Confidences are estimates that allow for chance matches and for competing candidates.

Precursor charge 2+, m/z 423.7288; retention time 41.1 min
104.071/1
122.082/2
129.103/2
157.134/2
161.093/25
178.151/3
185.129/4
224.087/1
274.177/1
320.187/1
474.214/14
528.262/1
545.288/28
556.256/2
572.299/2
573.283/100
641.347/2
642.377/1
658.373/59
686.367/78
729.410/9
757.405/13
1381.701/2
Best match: REMGVIAA (prob. 0.99)
Bonds covered: 4 of 7; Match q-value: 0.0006; Measured neutral mass: 845.443 Da; Order not fixed by the main ion series: R1-G4
What each peak is:
157.134	int. IA-CO
161.093	y2+
185.129	int. IA
274.177	y3+
474.214	b4+
545.288	a5+
556.256	b5-NH3+
573.283	b5+
658.373	a6+
686.367	b6+
729.410	a7+
757.405	b7+

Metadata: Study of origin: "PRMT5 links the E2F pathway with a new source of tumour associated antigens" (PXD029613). Organism: Homo sapiens. The sample: strain: HCT116; material: colon cancer cells. The samples were not digested with a protease. Data were collected on Orbitrap Fusion Lumos.